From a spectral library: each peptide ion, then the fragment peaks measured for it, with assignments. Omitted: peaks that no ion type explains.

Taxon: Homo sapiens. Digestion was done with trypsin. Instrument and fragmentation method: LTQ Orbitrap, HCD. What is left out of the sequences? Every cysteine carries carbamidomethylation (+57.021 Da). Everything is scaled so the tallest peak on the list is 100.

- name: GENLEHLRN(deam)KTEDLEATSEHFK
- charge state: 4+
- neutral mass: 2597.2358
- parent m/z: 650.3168
"peak_mz","Relative intensity","ion"
"102.055","28","E immonium"
"110.071","37","H immonium"
"129.102","19","y1-H2O"
"147.112","16","y1"
"159.076","73","a2"
"187.071","54","b2"
"285.133","12","int HF"
"294.180","26","y2"
"301.113","28","b3"
"314.171","21","int LEA"
"354.139","12","int SEH"
"374.684","19","y6²⁺"
"410.201","18","y7²⁺"
"431.239","28","y3"
"532.758","20","b9²⁺"
"560.282","18","y4"
"593.953","15","b15³⁺"
"617.632","12","b16³⁺"
"645.811","21","prec-H2O⁴⁺"
"646.063","38","prec-NH3⁴⁺"
"646.313","52","prec-NH3⁴⁺ iso1"
"647.313","72","y5"
"748.360","89","y6"
"760.360","13","b13-H2O²⁺"
"766.715","18","y19³⁺"
"767.868","13","y13²⁺"
"768.371","18","y13²⁺ iso1"
"769.365","40","b13²⁺"
"793.381","12","b7"
"801.381","11","y7-H2O"
"804.729","56","y20³⁺"
"819.397","100","y7"
"825.379","12","y14²⁺"
"825.906","23","b14²⁺"
"890.429","30","b15²⁺"
"925.949","16","b16²⁺"
"948.439","43","y8"
"1061.521","12","y9"
"1064.507","17","b9"
Confidence: highly likely, 90%
Close rivals: GENLEHLR(cit)NKTEDLEATSEHFK (less likely, 5%)

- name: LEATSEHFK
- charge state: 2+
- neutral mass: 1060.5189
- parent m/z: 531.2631
"peak_mz","Relative intensity","ion"
"102.055","6","E immonium"
"110.071","7","H immonium"
"129.102","8","y1-H2O"
"130.086","2","y1-NH3"
"147.113","5","y1"
"173.092","4","int AT"
"215.138","83","a2"
"243.133","68","b2"
"257.139","2","int HF-CO"
"267.108","2","int EH"
"285.134","6","int HF"
"294.180","9","y2"
"314.170","9","b3"
"354.140","4","int SEH"
"374.684","3","y6²⁺"
"401.198","2","y7-H2O²⁺"
"410.203","7","y7²⁺"
"415.218","2","b4"
"431.239","16","y3"
"455.187","4","int TSEH"
"465.718","12","y8-H2O²⁺"
"474.724","4","y8²⁺"
"522.258","3","prec-H2O²⁺"
"560.281","5","y4"
"647.313","18","y5"
"748.360","28","y6"
"801.386","11","y7-H2O"
"819.397","100","y7"
"930.429","7","y8-H2O"
"948.440","25","y8"
Confidence: highly likely, 90%